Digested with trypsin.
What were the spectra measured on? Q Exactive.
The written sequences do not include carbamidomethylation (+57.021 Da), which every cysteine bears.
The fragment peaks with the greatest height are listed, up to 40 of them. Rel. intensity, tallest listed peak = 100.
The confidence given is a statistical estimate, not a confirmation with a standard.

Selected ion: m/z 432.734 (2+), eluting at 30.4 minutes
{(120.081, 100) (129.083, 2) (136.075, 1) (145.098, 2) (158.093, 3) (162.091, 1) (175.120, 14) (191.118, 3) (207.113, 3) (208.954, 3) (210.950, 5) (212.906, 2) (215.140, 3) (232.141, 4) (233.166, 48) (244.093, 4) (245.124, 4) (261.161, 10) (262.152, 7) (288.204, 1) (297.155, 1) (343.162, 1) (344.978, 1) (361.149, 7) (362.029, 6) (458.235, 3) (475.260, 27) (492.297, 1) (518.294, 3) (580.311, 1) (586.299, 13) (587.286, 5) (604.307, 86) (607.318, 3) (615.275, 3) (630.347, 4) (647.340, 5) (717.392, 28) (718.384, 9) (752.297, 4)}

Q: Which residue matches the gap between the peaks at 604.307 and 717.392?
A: Gap: 113.085 | Match: leucine or isoleucine (L/I) | Residue mass: 113.084

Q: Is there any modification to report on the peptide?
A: No, none to report.

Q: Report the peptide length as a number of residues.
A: Number of residues: 7.

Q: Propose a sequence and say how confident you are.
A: FLENVSR
Assignment confidence: 0.99

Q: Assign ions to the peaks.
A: 175.120 y1 | 262.152 y2 | 475.260 y4 | 604.307 y5 | 717.392 y6 | 261.161 b2 | 158.093 y1-NH3 | 245.124 y2-NH3 | 458.235 y4-NH3 | 587.286 y5-NH3 | 233.166 a2 | 244.093 internal-EN | 343.162 internal-ENV | 120.081 immonium F

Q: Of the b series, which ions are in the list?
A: b2.

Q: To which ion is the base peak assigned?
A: m/z 120.081 is due to immonium F, that is, the immonium ion of phenylalanine.